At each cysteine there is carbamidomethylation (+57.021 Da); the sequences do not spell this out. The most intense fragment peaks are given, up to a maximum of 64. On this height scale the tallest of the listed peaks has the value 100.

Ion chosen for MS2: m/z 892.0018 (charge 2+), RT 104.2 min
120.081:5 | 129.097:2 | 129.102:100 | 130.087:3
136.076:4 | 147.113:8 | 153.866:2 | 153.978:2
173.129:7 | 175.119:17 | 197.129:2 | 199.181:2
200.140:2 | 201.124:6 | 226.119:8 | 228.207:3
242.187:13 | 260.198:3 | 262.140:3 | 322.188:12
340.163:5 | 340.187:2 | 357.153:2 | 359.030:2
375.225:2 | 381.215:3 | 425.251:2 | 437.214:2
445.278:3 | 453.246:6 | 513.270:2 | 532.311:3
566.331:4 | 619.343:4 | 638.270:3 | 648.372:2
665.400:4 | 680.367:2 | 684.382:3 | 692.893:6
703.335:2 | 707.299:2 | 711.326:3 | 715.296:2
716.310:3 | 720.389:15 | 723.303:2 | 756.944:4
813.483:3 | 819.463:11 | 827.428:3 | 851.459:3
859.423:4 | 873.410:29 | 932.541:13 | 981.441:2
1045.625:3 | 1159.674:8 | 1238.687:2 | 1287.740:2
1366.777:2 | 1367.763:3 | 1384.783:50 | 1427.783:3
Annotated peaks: 129.102 y1-H2O, 130.087 y1-NH3, 147.113 y1, 242.187 y2-H2O, 260.198 y2, 340.163 PQN internal, 381.215 b3-H2O, 445.278 y4, 453.246 PQNI internal, 532.311 y5, 566.331 PQNIL internal, 619.343 y6, 665.400 PQNILV internal, 684.382 y13-NH3^2+, 692.893 y13^2+, 720.389 y7, 756.944 y14^2+, 813.483 y15^2+, 819.463 y8, 851.459 b7, 932.541 y9, 1045.625 y10, 1159.674 y11, 1287.740 y12, 1366.777 y13-H2O, 1367.763 y13-NH3, 1384.783 y13
Peptide: (+42.01)-DLKPQNILVTSSGQIK
Match confidence: 0.90
Lower-ranked matches: nothing close
Modified residues: acetylation on the N-terminus
Matched intensity: 65%
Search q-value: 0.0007
Protein match: Cyclin-dependent kinase 6 (CDK6, Q00534)
Position in protein: 145-160
Taxon: Homo sapiens
Order not fixed by the main ion series: G13-Q14

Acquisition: The sample is from Homo sapiens. Conditions of this sample: strain: MOLM-14; material: cells; genotype: NRAS G12C; extract: multiplexed kinase inhibitor bead enrichment. Peptides were generated by digestion with trypsin. Instrument: Q Exactive HF; fragmentation: HCD.